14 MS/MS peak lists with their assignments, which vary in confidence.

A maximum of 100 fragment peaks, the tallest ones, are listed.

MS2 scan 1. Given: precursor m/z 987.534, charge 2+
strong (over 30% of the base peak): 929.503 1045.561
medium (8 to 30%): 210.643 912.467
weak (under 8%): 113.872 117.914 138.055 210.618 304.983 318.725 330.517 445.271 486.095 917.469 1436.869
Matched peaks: 929.503 is y8, 1045.561 is b10, 912.467 is y8-NH3
Assignment: LLKAAANEFSVRGFHDAK
Assignment confidence: about even
Observed mass: 1973.053 Da

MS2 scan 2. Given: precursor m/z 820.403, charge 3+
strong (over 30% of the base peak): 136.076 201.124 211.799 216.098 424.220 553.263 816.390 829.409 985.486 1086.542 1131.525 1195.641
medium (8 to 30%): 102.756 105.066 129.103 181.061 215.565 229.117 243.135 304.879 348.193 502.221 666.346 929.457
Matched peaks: 424.220 is y4, 553.263 is y5 +E, 666.346 is y6 +I, 829.409 is y7 +Y, 985.486 is y9 +GV, 1086.542 is y10 +T, 216.098 is b2 +SQ, 816.390 is b7, 929.457 is b8 +I, 1131.525 is b10 +SD, 129.103 is y1-H2O, 201.124 is IS internal, 229.117 is DI internal, 243.135 is LE internal, 136.076 is imm. Y
Assignment: SQISREDISDLETGVYIEGGYK
Assignment confidence: highly likely
Elemental formula: C106H167N27O40
Share of listed intensity explained: 76%
Observed mass: 2458.187 Da

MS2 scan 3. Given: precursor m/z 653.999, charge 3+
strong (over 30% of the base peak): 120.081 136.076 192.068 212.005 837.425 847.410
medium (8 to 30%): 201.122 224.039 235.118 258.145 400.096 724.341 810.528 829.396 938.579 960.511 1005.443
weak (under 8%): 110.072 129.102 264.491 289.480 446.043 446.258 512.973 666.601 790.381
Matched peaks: 446.258 is y4, 790.381 is y7 +TEN, 847.410 is y8 +G, 960.511 is y9 +I, 235.118 is b2 +HP, 724.341 is b6, 837.425 is b7 +L, 129.102 is y1-H2O, 258.145 is y2-H2O, 829.396 is y8-H2O, 110.072 is imm. H, 120.081 is imm. F, 136.076 is imm. Y
Assignment: HPNVEFLYIGTENGLEK
Assignment confidence: highly likely
Elemental formula: C89H134N22O28
Share of listed intensity explained: 62%
Observed mass: 1958.975 Da

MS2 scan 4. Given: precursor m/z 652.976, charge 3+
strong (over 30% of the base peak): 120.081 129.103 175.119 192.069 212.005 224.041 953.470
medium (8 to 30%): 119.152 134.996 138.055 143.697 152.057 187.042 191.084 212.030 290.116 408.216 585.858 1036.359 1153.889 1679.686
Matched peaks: 175.119 is y1 +R, 953.470 is y8, 290.116 is b3 +AAM[+15.9949], 120.081 is imm. F
Assignment: AAM[+15.9949]ALNC[+71.0371]EIATDTKFDR
Assignment confidence: about even
Observed mass: 1955.906 Da

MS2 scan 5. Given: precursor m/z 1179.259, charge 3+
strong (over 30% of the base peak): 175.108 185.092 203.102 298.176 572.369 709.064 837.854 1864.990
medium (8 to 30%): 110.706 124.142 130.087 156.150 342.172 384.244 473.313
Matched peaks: 473.313 is y5, 572.369 is y6 +V, 1864.990 is y18, 203.102 is b2 +TT, 130.087 is y1-NH3, 185.092 is b2-H2O, 298.176 is b3-H2O, 175.108 is a2
Assignment: TTISENNLNFYMTAAAELLEDHDAVTVVAAAIK
Assignment confidence: about even
Observed mass: 3534.755 Da

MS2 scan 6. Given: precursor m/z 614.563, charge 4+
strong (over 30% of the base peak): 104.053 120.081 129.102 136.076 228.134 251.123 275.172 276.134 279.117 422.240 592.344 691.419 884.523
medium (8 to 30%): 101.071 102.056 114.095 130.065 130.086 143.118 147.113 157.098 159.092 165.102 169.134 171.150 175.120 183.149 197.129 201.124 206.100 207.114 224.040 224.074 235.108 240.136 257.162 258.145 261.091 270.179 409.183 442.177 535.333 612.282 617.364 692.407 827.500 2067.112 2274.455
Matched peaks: 147.113 is y1 +K, 275.172 is y2 +Q, 422.240 is y3 +F, 535.333 is y4 +L, 592.344 is y5 +G, 691.419 is y6 +V, 279.117 is b2 +MF, 442.177 is b3 +Y, 612.282 is b5 +AV, 129.102 is y1-H2O, 130.086 is y1-NH3, 257.162 is y2-H2O, 258.145 is y2-NH3, 251.123 is a2, 157.098 is VG internal, 207.114 is YA-CO internal, 228.134 is VQ internal, 235.108 is YA internal, 270.179 is VGL internal, 276.134 is FQ internal, 101.071 is imm. Q, 102.056 is imm. E, 104.053 is imm. M, 120.081 is imm. F, 136.076 is imm. Y
Assignment: MFYAVQQSEHTETLVVGLFQK
Assignment confidence: highly likely
Elemental formula: C112H171N27O33S
Share of listed intensity explained: 70%
Observed mass: 2454.223 Da

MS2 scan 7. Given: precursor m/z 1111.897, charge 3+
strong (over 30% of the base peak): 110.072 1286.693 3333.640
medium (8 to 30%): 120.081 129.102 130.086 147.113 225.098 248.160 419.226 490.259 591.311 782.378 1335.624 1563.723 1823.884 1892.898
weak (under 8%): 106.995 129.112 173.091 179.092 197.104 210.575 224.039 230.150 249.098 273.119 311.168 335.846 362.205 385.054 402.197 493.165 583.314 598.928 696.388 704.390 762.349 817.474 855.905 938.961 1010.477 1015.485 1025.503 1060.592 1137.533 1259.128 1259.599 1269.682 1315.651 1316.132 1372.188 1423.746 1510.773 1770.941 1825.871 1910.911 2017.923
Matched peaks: 147.113 is y1 +K, 248.160 is y2 +T, 362.205 is y3 +N, 419.226 is y4 +G, 490.259 is y5 +A, 591.311 is y6 +T, 704.390 is y7 +I, 817.474 is y8 +L, 1060.592 is y11 +GSV, 1286.693 is y13 +PE, 1423.746 is y14 +H, 1510.773 is y15 +S, 1770.941 is y17 +FI, 249.098 is b2 +[Gln->pyro-Glu]-QH, 493.165 is b4 +DE, 762.349 is b6 +LR, 1335.624 is b11, 1563.723 is b13 +LD, 782.378 is b13++, 855.905 is b14++ +F, 1823.884 is b15 +I, 1910.911 is b16 +S, 1137.533 is b19++ +HPE, 1259.128 is b22++ +GSV, 1315.651 is b23++ +L, 1372.188 is b24++ +I, 129.102 is y1-H2O, 130.086 is y1-NH3, 230.150 is y2-H2O, 173.091 is y3-NH3++, 402.197 is y4-NH3, 1269.682 is y13-NH3, 1892.898 is b16-H2O, 1015.485 is b17-H2O++, 3333.640 is p, 197.104 is SH-CO internal, 225.098 is SH internal, 273.119 is GNT internal, 110.072 is imm. H, 120.081 is imm. F, 129.112 is imm. R
Assignment: [Gln->pyro-Glu]-QHDELRPITFDLDFISHPEGSVLITAGNTK
Assignment confidence: almost certain
Elemental formula: C149H229N39O48
Share of listed intensity explained: 91%
Observed mass: 3332.669 Da

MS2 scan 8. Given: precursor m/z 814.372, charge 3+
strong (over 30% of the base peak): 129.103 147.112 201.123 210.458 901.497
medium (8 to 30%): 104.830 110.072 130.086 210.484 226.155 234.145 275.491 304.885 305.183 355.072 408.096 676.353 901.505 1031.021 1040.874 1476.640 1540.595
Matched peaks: 147.112 is y1 +K, 234.145 is y2 +S, 305.183 is y3 +A, 676.353 is y6 +EIE, 901.497 is y8 +PK, 1540.595 is b12, 129.103 is y1-H2O, 130.086 is y1-NH3, 201.123 is a2, 226.155 is PK internal
Assignment: DIM[Oxidation]EYRDLDEEDPKEIEASK
Assignment confidence: highly likely
Elemental formula: C102H161N25O42S
Share of listed intensity explained: 63%
Observed mass: 2440.094 Da

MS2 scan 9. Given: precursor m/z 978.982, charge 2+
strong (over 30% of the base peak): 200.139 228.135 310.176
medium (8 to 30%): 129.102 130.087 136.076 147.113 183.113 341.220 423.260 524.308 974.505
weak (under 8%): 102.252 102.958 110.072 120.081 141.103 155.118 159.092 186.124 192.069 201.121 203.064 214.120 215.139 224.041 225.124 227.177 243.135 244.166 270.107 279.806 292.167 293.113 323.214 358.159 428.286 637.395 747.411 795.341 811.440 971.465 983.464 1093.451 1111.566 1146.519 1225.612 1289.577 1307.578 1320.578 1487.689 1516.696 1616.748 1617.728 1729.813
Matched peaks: 147.113 is y1 +K, 310.176 is y2 +Y, 423.260 is y3 +L, 524.308 is y4 +T, 637.395 is y5 +I, 811.440 is y6 +C[+71.0371], 974.505 is y7 +Y, 1111.566 is y8 +H, 1225.612 is y9 +N, 1487.689 is y11 +DF, 1616.748 is y12 +E, 1729.813 is y13 +I, 228.135 is b2 +NI, 341.220 is b3 +I, 983.464 is b8, 1146.519 is b9 +Y, 1320.578 is b10 +C[+71.0371], 129.102 is y1-H2O, 130.087 is y1-NH3, 292.167 is y2-H2O, 1516.696 is b12-H2O, 200.139 is a2, 215.139 is IT internal, 225.124 is IE-H2O internal, 227.177 is II internal, 243.135 is IE internal, 358.159 is IED internal, 110.072 is imm. H, 120.081 is imm. F, 136.076 is imm. Y
Assignment: NIIEDFNHYC[+71.0371]ITLYK
Assignment confidence: highly likely
Observed mass: 1955.949 Da

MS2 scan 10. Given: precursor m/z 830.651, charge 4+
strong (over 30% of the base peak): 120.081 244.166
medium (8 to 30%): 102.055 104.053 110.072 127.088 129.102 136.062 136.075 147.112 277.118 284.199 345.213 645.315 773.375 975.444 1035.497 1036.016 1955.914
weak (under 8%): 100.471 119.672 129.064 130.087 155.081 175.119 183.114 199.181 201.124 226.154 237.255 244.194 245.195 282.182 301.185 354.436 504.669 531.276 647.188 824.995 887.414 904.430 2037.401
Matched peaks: 147.112 is y1 +K, 244.166 is y2 +P, 345.213 is y3 +T, 531.276 is y5 +GE, 645.315 is y6 +N, 773.375 is y7 +Q, 904.430 is y8 +M, 975.444 is y9 +A, 1955.914 is b18, 129.102 is y1-H2O, 130.087 is y1-NH3, 226.154 is y2-H2O, 282.182 is b3-H2O, 183.114 is SL-H2O internal, 201.124 is SL internal, 277.118 is EF internal, 102.055 is imm. E, 104.053 is imm. M, 110.072 is imm. H, 120.081 is imm. F
Assignment: VSLGDKEFEDAVTIHADQIFEAMQNGETPK
Assignment confidence: highly likely
Elemental formula: C144H223N37O51S
Share of listed intensity explained: 69%
Observed mass: 3318.575 Da

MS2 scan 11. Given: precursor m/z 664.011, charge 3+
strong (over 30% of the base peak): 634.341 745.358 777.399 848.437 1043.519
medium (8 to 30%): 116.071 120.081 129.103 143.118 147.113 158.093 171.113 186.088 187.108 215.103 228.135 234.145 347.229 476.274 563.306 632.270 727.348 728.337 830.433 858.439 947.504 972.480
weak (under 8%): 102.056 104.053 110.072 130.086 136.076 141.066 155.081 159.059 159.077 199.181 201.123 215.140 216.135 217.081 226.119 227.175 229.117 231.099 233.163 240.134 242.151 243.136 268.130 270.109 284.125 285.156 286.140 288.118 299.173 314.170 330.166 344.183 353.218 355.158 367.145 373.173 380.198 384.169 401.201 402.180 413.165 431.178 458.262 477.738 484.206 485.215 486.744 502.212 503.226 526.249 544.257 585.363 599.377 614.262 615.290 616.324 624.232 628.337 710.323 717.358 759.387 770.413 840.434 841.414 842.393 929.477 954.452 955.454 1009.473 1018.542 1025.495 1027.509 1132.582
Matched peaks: 147.113 is y1 +K, 234.145 is y2 +S, 347.229 is y3 +L, 476.274 is y4 +E, 563.306 is y5 +S, 634.341 is y6 +A, 129.103 is y1-H2O, 130.086 is y1-NH3, 216.135 is y2-H2O, 458.262 is y4-H2O, 102.056 is imm. E, 104.053 is imm. M
Assignment: [Acetyl]-MNKTELINAVAEASELSK
Assignment confidence: highly likely
Elemental formula: C84H144N22O31S
Share of listed intensity explained: 18%
Observed mass: 1989.011 Da

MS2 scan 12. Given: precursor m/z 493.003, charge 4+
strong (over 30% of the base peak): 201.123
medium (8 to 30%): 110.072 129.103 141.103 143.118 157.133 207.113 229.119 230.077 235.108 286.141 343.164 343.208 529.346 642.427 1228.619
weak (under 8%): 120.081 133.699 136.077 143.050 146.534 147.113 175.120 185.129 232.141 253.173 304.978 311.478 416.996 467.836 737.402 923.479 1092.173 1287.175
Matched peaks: 175.120 is y1 +R, 343.208 is y3 +PA, 737.402 is y7, 923.479 is y9 +AD, 1228.619 is y12 +PAH, 229.119 is b2 +DL, 286.141 is b3 +G, 201.123 is a2, 157.133 is LA-CO internal, 185.129 is LA internal, 110.072 is imm. H
Assignment: DLGDLAGVPAHADISGHPAR
Assignment confidence: highly likely
Elemental formula: C84H133N27O28
Share of listed intensity explained: 51%
Observed mass: 1967.983 Da

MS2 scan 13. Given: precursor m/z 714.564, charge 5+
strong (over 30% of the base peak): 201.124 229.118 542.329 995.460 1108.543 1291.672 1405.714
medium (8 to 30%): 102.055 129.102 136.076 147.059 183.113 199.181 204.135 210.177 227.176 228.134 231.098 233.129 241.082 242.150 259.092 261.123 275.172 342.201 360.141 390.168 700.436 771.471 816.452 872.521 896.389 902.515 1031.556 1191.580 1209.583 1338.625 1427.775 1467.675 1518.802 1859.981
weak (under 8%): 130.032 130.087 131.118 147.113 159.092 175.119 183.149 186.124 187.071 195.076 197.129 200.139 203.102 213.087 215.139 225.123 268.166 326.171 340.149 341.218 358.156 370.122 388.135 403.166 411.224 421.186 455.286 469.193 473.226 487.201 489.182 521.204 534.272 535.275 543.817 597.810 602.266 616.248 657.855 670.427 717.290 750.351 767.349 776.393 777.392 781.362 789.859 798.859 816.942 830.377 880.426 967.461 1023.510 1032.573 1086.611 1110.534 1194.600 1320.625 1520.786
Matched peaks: 147.113 is y1 +K, 204.135 is y2 +G, 275.172 is y3 +A, 542.329 is y6 +PGI, 670.427 is y7 +K, 771.471 is y8 +T, 902.515 is y9 +M, 1031.556 is y10 +E, 1194.600 is y11 +Y, 597.810 is y11++, 1291.672 is y12 +P, 1405.714 is y13 +N, 1518.802 is y14 +L, 816.452 is y15++ +I, 1859.981 is y17 +DI, 229.118 is b2 +DL, 403.166 is b3 +C[+71.0371], 781.362 is b6 +LQH, 896.389 is b7 +D, 995.460 is b8 +V, 1108.543 is b9 +L, 1209.583 is b10 +T, 1338.625 is b11 +E, 1467.675 is b12 +E, 798.859 is b13++ +E, 129.102 is y1-H2O, 130.087 is y1-NH3, 186.124 is y2-H2O, 1191.580 is b10-H2O, 1320.625 is b11-H2O, 789.859 is b13-H2O++, 201.124 is a2, 967.461 is a8, 197.129 is LT-H2O internal, 199.181 is II-CO internal, 200.139 is LN-CO internal, 203.102 is TE-CO internal, 213.087 is TE-H2O internal, 215.139 is LT internal, 227.176 is II internal, 228.134 is LN internal, 231.098 is TE internal, 233.129 is PY-CO internal, 241.082 is EE-H2O internal, 242.150 is LQ internal, 259.092 is EE internal, 261.123 is PY internal, 268.166 is PGI internal, 341.218 is ILN internal, 342.201 is LDI internal, 360.141 is TEE internal, 370.122 is EEE-H2O internal, 388.135 is EEE internal, 390.168 is PYE internal, 455.286 is LDII internal, 473.226 is LTEE internal, 487.201 is EELD internal, 489.182 is TEEE internal, 521.204 is PYEM internal, 750.351 is PYEMTK internal, 102.055 is imm. E, 136.076 is imm. Y
Assignment: DLC[+71.0371]LQHDVLTEEELDIILNPYEMTKPGIAGK
Assignment confidence: highly likely
Observed mass: 3567.784 Da

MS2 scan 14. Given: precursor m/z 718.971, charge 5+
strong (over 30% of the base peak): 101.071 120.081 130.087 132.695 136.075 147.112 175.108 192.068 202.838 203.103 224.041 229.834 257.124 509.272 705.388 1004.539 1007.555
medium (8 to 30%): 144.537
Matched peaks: 147.112 is y1 +K, 509.272 is y4 +YAQ, 705.388 is y6 +PV, 1004.539 is y9 +ALD, 203.103 is b2 +TT, 1007.555 is b10, 130.087 is y1-NH3, 175.108 is a2, 257.124 is QQ internal, 101.071 is imm. Q, 120.081 is imm. F, 136.075 is imm. Y
Assignment: TTVALHAIAEVQQQGGQAAFIDAEHALDPVYAQK
Assignment confidence: about even
Observed mass: 3589.819 Da

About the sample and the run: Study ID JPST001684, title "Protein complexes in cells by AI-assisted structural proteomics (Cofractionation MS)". Taxonomy: Bacillus subtilis subsp. subtilis str. 168. Digestion protease: trypsin. Tandem mass spectra were obtained on Q Exactive.